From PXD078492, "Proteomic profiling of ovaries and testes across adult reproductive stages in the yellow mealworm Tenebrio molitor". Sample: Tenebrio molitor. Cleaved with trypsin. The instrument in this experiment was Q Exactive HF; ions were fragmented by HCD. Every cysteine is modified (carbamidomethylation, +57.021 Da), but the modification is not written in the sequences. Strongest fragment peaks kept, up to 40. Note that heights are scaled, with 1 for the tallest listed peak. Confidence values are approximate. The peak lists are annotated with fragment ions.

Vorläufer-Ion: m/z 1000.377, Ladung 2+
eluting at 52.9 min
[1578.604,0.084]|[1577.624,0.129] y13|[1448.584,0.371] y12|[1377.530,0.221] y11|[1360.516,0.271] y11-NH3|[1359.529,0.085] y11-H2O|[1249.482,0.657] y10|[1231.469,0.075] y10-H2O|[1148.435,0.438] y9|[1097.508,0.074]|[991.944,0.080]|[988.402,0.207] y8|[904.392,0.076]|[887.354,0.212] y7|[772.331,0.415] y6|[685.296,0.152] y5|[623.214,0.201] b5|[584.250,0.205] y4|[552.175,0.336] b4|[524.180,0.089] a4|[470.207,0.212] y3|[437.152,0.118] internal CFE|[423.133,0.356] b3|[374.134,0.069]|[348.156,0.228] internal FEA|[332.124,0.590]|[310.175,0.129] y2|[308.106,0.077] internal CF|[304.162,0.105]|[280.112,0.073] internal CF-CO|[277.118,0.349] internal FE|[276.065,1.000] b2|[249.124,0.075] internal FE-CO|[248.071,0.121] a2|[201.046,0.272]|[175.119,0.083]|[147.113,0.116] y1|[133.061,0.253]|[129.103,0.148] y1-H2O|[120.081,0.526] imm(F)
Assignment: DCFEAQTCTDSTNCYK - secure, 99%
Molecular formula: C79H118N22O33S3 | Neutral mass: 1998.739 Da | Residues whose order the peaks leave open: D1-C2